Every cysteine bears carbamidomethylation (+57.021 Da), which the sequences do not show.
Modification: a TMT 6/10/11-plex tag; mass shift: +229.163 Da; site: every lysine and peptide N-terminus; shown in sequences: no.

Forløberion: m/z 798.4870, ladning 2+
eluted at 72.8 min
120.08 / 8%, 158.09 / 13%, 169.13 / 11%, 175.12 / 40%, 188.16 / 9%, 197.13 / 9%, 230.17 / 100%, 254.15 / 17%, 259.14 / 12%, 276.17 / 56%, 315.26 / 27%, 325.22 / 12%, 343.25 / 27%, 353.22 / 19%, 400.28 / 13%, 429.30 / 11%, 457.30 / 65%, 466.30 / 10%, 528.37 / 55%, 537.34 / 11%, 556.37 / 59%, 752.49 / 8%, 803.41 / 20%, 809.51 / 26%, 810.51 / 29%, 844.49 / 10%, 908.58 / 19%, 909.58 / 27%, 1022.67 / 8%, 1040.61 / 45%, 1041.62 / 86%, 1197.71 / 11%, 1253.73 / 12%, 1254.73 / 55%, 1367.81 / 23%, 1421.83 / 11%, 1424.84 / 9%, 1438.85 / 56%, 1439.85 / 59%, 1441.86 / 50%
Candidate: LGGVPVGVIAVETR [99%]
PTMs: only the fixed ones
Elemental formula: C69[13C]4H127N18[15N]O20
Share of listed intensity explained: 57%
Backbone bonds with an ion: 9 of 13
Residues whose order the peaks leave open: P5-V6, I9-E12
Marked peaks: 175.12 y1, 276.17 y2, 844.49 y8, 1040.61 y10, 1253.73 y13, 343.25 b1, 400.28 b2, 457.30 b3, 556.37 b4, 752.49 b6, 809.51 b7, 908.58 b8, 158.09 y1-NH3, 259.14 y2-NH3, 315.26 a1, 429.30 a3, 528.37 a4, 254.15 GVP internal, 353.22 GVPV internal, 466.30 PVGVI internal, 537.34 PVGVIA internal, 230.17 tag ion

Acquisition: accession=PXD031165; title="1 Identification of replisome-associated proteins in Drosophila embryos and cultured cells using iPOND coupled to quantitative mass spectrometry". Taxon: Drosophila melanogaster. Conditions of this sample: extract: iPOND streptavidin pull-down of EdU-labelled nascent chromatin; multiplexed conditions: EdU pulse and thymidine chase replicates. The digest was prepared with trypsin. Fragmentation type: HCD.